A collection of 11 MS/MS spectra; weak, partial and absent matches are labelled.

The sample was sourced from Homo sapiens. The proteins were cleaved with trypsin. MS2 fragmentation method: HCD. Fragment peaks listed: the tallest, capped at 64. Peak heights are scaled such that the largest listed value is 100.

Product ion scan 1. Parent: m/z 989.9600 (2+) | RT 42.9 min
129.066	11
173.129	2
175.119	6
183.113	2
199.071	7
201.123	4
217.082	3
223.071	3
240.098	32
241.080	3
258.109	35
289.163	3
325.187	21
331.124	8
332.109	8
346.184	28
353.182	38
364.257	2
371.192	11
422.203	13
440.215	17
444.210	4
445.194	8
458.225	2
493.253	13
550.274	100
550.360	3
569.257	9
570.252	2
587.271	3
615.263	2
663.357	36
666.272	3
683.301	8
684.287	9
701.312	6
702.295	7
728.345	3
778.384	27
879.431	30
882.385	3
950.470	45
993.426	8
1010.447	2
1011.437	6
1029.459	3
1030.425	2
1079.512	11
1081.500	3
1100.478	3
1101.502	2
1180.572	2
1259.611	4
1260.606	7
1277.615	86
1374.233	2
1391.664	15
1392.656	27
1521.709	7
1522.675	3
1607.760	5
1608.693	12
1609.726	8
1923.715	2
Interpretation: EQISENPTEATDIGFGNR isolated at M+1
Confidence: favoured
Also possible: EQISEN(+0.98)PTEATDIGFGNR (outside chance)
The 1 Da shift has two readings: isotope or deamidation.
Fragment ions under the best match: 550.274 = y5 | 1277.615 = y12 | 950.470 = y9 | 353.182 = b3-H2O | 663.357 = y6 | 258.109 = b2 | 240.098 = b2-H2O | 879.431 = y8 | 346.184 = y3 | 1392.656 = y13 M+1 | 778.384 = y7 | 440.215 = b4-H2O | 1391.664 = y13 | 493.253 = y4 | 1079.512 = y10 | 371.192 = b3 | 684.287 = b6-NH3 | 569.257 = b5-H2O | 683.301 = b6-H2O | 331.124 = int. SEN | 1260.606 = y12-H2O M+1 | 199.071 = int. SE-H2O | 701.312 = b6 | 175.119 = y1 | 1011.437 = b9-NH3 | 1259.611 = y12-H2O | 201.123 = int. IS | 444.210 = int. ISEN | 289.163 = y2 | 587.271 = b5 | 241.080 = b2-NH3 | 882.385 = b8-NH3 | 217.082 = int. SE | 615.263 = int. PTEATD | 1010.447 = b9-H2O | 458.225 = b4 | 183.113 = int. IS-H2O | 173.129 = int. IS-CO

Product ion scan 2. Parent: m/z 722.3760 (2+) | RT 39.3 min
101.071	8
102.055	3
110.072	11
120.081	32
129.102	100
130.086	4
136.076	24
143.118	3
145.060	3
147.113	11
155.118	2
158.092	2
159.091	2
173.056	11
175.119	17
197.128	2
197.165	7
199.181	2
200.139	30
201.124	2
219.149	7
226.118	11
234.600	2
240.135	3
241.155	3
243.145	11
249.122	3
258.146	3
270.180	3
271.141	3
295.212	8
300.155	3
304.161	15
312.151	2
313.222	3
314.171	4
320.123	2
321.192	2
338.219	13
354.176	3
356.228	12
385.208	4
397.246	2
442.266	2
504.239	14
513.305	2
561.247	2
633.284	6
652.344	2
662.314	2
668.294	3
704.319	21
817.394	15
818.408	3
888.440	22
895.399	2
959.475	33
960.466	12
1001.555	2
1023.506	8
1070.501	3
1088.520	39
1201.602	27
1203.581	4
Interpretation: (+43.01)-AKLEAAIAEAEER
Confidence: secure
Calculated mass: 1442.7365 Da
Intensity explained: 44%
Fragment ions: 1088.520 = y10 | 959.475 = y9 | 1201.602 = y11 | 888.440 = y8 | 704.319 = y6 | 175.119 = y1 | 817.394 = y7 | 304.161 = y2 | 504.239 = y4 | 338.219 = b3-H2O | 356.228 = b3 | 243.145 = b2 | 226.118 = b2-NH3 | 633.284 = y5 | 385.208 = int. LEAA | 314.171 = int. LEA | 102.055 = immonium E | 1070.501 = y10-H2O | 442.266 = int. KLEA | 158.092 = y1-NH3

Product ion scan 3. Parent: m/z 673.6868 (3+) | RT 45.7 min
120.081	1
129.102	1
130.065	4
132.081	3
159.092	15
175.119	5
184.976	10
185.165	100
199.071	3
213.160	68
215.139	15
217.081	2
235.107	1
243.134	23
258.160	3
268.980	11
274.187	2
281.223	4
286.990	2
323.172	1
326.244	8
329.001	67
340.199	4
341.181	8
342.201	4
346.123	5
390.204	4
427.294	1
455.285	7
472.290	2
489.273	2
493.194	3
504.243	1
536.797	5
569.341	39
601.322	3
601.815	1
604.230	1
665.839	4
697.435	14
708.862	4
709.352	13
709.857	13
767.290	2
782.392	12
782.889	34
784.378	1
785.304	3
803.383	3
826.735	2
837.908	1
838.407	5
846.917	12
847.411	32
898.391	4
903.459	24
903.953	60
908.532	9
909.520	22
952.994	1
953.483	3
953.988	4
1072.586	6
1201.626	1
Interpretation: LVIEFSEEYPN(+0.98)KPPTVR
Confidence: secure
Calculated mass: 2018.0361 Da
Intensity explained: 71%
Fragment ions: 185.165 = a2 | 213.160 = b2 | 903.953 = y15++ | 569.341 = y5 | 782.889 = y13++ | 847.411 = y14++ | 243.134 = int. IE | 909.520 = y8 | 215.139 = int. IE-CO | 697.435 = y6 | 709.857 = y12++ M+1 | 709.352 = y12++ | 326.244 = b3 | 341.181 = int. PN(+0.98)K | 455.285 = b4 | 1072.586 = y9 | 838.407 = y14-H2O++ | 175.119 = y1 | 536.797 = y9++ | 346.123 = int. SEE | 390.204 = int. IEF | 953.988 = y16++ M+1 | 665.839 = y11++ | 342.201 = int. VIE | 953.483 = y16++ | 493.194 = int. EFSE | 199.071 = int. SE-H2O | 601.322 = y10++ | 472.290 = y4 | 217.081 = int. SE | 274.187 = y2 | 489.273 = int. VIEF | 1201.626 = y10 | 427.294 = a4 | 120.081 = immonium F | 235.107 = int. FS

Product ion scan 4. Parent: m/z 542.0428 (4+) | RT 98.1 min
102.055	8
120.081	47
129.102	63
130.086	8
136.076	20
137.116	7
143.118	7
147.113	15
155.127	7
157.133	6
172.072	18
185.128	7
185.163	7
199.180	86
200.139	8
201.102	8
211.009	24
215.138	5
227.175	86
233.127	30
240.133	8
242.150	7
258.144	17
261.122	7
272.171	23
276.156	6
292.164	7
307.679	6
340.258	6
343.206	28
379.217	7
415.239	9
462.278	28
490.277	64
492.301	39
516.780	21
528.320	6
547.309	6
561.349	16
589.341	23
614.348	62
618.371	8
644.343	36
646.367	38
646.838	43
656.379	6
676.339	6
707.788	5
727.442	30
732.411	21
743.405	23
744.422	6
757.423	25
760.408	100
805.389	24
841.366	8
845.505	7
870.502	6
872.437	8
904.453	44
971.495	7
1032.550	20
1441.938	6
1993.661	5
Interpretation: RSVFVGNLPYKVEESAIEK
Confidence: secure
Calculated mass: 2164.1528 Da
Intensity explained: 50%
Fragment ions: 760.408 = b7 | 490.277 = b4 | 129.102 = y1-H2O | 120.081 = immonium F | 904.453 = y8 | 646.838 = y11++ | 646.367 = b6 | 343.206 = b3 | 462.278 = a4 | 805.389 = y7 | 589.341 = b5 | 516.780 = y9++ | 732.411 = a7 | 136.076 = immonium Y | 1032.550 = y9 | 258.144 = y2-H2O | 561.349 = a5 | 147.113 = y1 | 130.086 = y1-NH3 | 102.055 = immonium E | 618.371 = a6 | 276.156 = y2 | 676.339 = y6 | 547.309 = y5

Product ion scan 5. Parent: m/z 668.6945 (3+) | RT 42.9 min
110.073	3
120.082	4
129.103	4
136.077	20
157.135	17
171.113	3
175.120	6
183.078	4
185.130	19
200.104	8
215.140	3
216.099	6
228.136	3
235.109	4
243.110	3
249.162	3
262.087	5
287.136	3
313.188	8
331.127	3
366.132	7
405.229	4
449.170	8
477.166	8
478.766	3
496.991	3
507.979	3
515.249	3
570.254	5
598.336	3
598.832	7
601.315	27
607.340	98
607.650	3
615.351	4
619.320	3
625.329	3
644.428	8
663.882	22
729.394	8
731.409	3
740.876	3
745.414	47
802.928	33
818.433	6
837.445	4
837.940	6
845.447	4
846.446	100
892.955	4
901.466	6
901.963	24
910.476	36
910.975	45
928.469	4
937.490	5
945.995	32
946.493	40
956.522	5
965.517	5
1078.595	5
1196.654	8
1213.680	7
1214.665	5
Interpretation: IAQSDYIPTQQDVLRTR
Confidence: secure
Calculated mass: 2003.0436 Da
Intensity explained: 79%
Fragment ions: 846.446 = y14++ | 607.340 = y10++ | 745.414 = y12++ | 910.975 = y15++ M+1 | 946.493 = y16++ M+1 | 910.476 = y15++ | 802.928 = y13++ | 945.995 = y16++ | 901.963 = y15-NH3++ | 663.882 = y11++ | 136.077 = immonium Y | 185.130 = b2 | 157.135 = a2 | 200.104 = int. AQ | 313.188 = b3 | 1196.654 = y10-NH3 | 644.428 = y5 | 366.132 = int. SDY | 1213.680 = y10 | 598.832 = y10-NH3++ | 175.120 = y1 | 901.466 = y15-H2O++ | 216.099 = int. QS | 837.940 = y14-H2O++ M+1 | 570.254 = int. PTQQD | 837.445 = y14-H2O++ | 598.336 = y10-H2O++ | 515.249 = b5 | 287.136 = int. AQS | 331.127 = int. QSD

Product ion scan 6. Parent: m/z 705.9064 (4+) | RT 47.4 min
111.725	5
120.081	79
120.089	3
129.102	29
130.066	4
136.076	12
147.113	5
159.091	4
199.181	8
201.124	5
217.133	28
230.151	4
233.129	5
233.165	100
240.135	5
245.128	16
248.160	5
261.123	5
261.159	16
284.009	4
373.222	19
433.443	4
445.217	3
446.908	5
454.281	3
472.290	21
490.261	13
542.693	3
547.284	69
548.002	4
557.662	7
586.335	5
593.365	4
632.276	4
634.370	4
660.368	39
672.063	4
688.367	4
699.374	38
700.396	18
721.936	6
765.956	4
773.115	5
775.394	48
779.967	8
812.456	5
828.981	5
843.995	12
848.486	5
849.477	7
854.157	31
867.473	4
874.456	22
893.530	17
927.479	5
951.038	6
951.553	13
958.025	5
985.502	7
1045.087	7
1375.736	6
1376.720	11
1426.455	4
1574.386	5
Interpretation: FLPFKVVEKKTKPYIQVDIGGGQTK
Confidence: probable
Calculated mass: 2819.5949 Da
Intensity explained: 68%
Fragment ions: 233.165 = a2 | 120.081 = immonium F | 547.284 = y6 | 775.394 = y8 | 660.368 = y7 | 854.157 = y23+++ | 129.102 = y1-H2O | 217.133 = int. PF-CO | 874.456 = y9 | 472.290 = int. PFKV | 373.222 = int. PFK | 261.159 = b2 | 245.128 = int. PF | 490.261 = y5 | 136.076 = immonium Y | 985.502 = y10-NH3 | 1045.087 = y19++ | 1375.736 = y13 | 147.113 = y1 | 261.123 = int. PY | 248.160 = y2 | 233.129 = int. PY-CO | 688.367 = y13++ | 230.151 = y2-H2O

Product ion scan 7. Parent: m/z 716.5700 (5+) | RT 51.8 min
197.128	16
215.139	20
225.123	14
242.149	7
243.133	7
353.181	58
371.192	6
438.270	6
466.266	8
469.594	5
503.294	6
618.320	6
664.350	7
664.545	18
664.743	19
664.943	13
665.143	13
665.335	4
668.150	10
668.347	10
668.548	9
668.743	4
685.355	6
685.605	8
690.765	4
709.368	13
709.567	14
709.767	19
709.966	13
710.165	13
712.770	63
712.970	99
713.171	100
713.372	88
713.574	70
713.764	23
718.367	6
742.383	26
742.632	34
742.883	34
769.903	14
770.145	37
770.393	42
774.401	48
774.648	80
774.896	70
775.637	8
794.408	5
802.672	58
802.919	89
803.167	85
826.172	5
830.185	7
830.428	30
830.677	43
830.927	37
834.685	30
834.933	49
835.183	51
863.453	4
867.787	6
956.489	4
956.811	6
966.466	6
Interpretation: ELQIQVEHYEFQTRQLELKAKNYADQISR isolated at M+1
Confidence: outside chance
Also possible: ELQIQVEHYEFQTRQ(+0.98)LELKAKNYADQISR (outside chance); ELQIQ(+0.98)VEHYEFQTRQLELKAKNYADQISR (outside chance); ELQIQVEHYEFQ(+0.98)TRQLELKAKNYADQISR (outside chance)
Fragment ions under the best match: 713.171 = precursor-NH3^5 M+1 | 712.970 = precursor-NH3^5 | 713.372 = precursor-NH3^5 M+2 | 713.574 = precursor-NH3^5 M+3 | 712.770 = precursor-H2O^5 | 353.181 = b3-H2O | 215.139 = a2 | 225.123 = b2-H2O | 466.266 = b4-H2O | 243.133 = b2 | 618.320 = y5 | 371.192 = b3 | 503.294 = y4 | 966.466 = y8 | 867.787 = y21+++ | 469.594 = y12+++ | 956.489 = y23+++

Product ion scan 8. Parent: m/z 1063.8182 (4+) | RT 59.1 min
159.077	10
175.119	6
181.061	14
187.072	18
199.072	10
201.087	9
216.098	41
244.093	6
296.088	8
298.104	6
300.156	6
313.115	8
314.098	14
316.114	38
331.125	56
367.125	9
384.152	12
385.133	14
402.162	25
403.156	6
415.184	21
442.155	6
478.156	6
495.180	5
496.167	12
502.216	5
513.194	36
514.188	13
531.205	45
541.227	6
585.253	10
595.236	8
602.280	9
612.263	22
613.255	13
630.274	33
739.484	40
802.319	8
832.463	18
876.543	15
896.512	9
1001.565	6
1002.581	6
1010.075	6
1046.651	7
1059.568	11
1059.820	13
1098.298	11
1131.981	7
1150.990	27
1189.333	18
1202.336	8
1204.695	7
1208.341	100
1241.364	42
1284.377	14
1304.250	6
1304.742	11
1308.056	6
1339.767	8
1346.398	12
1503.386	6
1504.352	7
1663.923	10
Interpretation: SQDAEVGDGTTSVTLLAAEFLKQVKPYVEEGLHPQIIIR
Confidence: secure
Calculated mass: 4251.2427 Da
Intensity explained: 87%
Fragment ions: 1208.341 = y33+++ | 331.125 = b3 | 531.205 = b5 | 1241.364 = y34+++ | 216.098 = b2 | 739.484 = y6 | 316.114 = int. DAE | 513.194 = b5-H2O | 630.274 = b6 | 1150.990 = y31+++ | 402.162 = b4 | 612.263 = b6-H2O | 415.184 = int. DAEV | 832.463 = y14++ | 1189.333 = y32+++ | 187.072 = int. DA | 876.543 = y7 | 314.098 = b3-NH3 | 1284.377 = y35+++ | 385.133 = b4-NH3 | 613.255 = b6-NH3 | 1059.820 = precursor-NH3++++ M+1 | 1346.398 = y37+++ | 384.152 = b4-H2O | 1059.568 = precursor-NH3++++ | 1304.742 = y11 | 1098.298 = y29+++ | 159.077 = int. GT | 199.072 = b2-NH3 | 1663.923 = y14 | 602.280 = a6 | 201.087 = int. AE | 896.512 = y15++ | 802.319 = b8 | 1339.767 = y23++ | 313.115 = b3-H2O | 1046.651 = y9 | 1131.981 = y30+++ | 1503.386 = y26++ | 1308.056 = y36+++ | 1304.250 = y22++ | 1002.581 = y26+++ | 244.093 = int. QD | 175.119 = y1 | 298.104 = int. DAE-H2O | 300.156 = int. AEV | 1001.565 = y17-NH3++ | 1010.075 = y17++

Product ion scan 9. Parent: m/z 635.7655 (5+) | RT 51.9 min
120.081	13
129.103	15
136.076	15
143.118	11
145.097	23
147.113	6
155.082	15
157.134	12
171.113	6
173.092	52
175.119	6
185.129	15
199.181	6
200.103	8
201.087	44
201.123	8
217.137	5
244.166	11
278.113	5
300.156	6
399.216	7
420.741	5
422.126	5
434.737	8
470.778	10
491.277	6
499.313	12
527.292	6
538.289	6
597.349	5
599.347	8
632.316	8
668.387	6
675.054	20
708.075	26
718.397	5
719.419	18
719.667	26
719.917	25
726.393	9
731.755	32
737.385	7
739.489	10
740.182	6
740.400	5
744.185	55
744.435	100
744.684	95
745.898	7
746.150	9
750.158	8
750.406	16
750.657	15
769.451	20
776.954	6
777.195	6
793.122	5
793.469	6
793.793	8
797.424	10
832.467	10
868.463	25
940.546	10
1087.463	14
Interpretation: AEVARAQAALAVNISAARGLQDVLRTNLGPK isolated at M+1
Confidence: probable
Calculated mass: 3172.7793 Da
Intensity explained: 34%
Fragment ions: 173.092 = a2 | 201.087 = b2 | 731.755 = y21+++ | 708.075 = y20+++ | 868.463 = b9 | 769.451 = y22+++ | 675.054 = y19+++ | 129.103 = y1-H2O | 499.313 = y9++ | 244.166 = y2 | 797.424 = b8 | 726.393 = b7 | 434.737 = b9++ | 599.347 = y17+++ | 399.216 = b8++ | 300.156 = b3 | 668.387 = y12-H2O++ | 147.113 = y1 | 491.277 = b10++ | 527.292 = b5 | 793.122 = y23+++

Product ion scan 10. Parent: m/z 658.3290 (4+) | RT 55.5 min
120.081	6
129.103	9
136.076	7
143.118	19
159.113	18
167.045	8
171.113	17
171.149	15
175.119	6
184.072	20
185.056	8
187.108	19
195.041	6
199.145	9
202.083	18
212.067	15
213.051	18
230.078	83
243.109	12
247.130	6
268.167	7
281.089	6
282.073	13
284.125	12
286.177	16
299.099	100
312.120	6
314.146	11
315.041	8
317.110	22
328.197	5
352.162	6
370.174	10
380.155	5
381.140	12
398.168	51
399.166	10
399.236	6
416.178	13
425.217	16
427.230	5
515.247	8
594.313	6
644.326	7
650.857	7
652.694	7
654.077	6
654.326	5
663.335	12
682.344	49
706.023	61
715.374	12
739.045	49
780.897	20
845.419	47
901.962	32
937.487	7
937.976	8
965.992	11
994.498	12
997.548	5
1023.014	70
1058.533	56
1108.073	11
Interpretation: NDSVVAGGGAIEMELSKYLRDYSR
Confidence: secure
Calculated mass: 2629.2806 Da
Intensity explained: 83%
Fragment ions: 299.099 = b3-H2O | 230.078 = b2 | 1023.014 = y18++ | 706.023 = y19+++ | 1058.533 = y19++ | 398.168 = b4-H2O | 739.045 = y20+++ | 682.344 = y18+++ | 845.419 = y13++ | 901.962 = y14++ | 317.110 = b3 | 780.897 = y12++ | 143.118 = int. VA-CO | 187.108 = int. SV | 213.051 = b2-NH3 | 159.113 = int. SV-CO | 202.083 = a2 | 171.113 = int. VA | 425.217 = y3 | 286.177 = int. SVV | 171.149 = int. VV-CO | 212.067 = b2-H2O | 416.178 = b4 | 994.498 = y17++ | 663.335 = y17+++ | 243.109 = int. AGGG | 715.374 = y11++ | 1108.073 = y20++ | 965.992 = y16++ | 199.145 = int. VV | 515.247 = b5 | 937.487 = y15++ | 268.167 = int. SVV-H2O | 644.326 = y16+++ | 136.076 = immonium Y | 650.857 = y10++ | 654.077 = precursor-NH3++++ | 175.119 = y1 | 594.313 = y9++ | 654.326 = precursor-NH3++++ M+1

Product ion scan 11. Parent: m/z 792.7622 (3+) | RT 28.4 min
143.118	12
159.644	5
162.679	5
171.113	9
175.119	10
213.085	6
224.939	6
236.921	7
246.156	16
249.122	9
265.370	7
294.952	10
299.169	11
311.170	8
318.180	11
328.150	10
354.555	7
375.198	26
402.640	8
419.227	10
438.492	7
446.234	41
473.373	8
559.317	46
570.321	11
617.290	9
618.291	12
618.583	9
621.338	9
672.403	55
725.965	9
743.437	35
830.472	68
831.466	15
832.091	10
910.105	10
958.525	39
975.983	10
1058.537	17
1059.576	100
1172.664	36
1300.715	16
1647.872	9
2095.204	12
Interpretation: GIFTSEIGTK(+42.01)QITQSALLAEAR
Confidence: secure
Calculated mass: 2375.2696 Da
Intensity explained: 73%
Fragment ions: 1059.576 = y10 | 830.472 = y8 | 672.403 = y6 | 559.317 = y5 | 446.234 = y4 | 958.525 = y9 | 1172.664 = y11 | 743.437 = y7 | 375.198 = y3 | 1058.537 = b10-H2O | 246.156 = y2 | 1300.715 = y12 | 143.118 = a2 | 299.169 = int. K(+42.01)Q | 318.180 = b3 | 419.227 = b4 | 175.119 = y1 | 617.290 = b6-H2O | 171.113 = b2 | 249.122 = int. FT